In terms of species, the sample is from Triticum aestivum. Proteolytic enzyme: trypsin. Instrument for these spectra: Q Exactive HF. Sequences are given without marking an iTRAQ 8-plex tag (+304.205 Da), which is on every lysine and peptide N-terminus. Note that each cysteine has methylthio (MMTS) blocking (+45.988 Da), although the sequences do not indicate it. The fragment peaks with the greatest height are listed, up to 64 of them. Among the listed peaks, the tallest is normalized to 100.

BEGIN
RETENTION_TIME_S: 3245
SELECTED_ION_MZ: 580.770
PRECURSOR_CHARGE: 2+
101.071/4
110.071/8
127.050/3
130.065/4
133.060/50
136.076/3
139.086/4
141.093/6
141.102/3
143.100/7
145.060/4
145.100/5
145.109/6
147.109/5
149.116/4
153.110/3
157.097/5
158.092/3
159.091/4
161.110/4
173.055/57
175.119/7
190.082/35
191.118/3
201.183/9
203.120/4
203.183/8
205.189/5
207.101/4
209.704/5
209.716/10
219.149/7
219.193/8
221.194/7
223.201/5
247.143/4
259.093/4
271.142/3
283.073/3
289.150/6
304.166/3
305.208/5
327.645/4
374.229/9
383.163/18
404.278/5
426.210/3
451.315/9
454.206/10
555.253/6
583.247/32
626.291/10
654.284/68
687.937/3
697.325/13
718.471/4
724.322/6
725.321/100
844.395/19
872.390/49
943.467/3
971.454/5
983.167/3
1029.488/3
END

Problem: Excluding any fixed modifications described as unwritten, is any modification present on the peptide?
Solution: No, none to report.

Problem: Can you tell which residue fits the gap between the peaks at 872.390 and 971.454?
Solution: The match is valine (V): gap 99.064, residue mass 99.068.

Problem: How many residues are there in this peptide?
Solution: Number of residues: 8.

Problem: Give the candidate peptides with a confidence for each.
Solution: CEAAFVGN
Match probability: 99%
Other contenders: nothing close

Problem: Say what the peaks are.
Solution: y1 133.06 | int VG 157.10 | y2-NH3 173.06 | y2 190.08 | int FV-CO 219.15 | int FV 247.14 | y3 289.15 | int FVG 304.17 | cleaved tag 305.21 | a1 426.21 | b1 454.21 | a2 555.25 | b2 583.25 | a3 626.29 | b3 654.28 | a4 697.33 | b4 725.32 | a5 844.40 | b5 872.39 | a6 943.47 | b6 971.45

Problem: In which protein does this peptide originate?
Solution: Thylakoid lumenal 17.4 kDa protein, chloroplastic (LOC123123318, A0A3B5YXD9), residues 84 to 91; number of other genes with the same peptide: 2.

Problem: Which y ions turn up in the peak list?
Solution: y1, y2 and y3.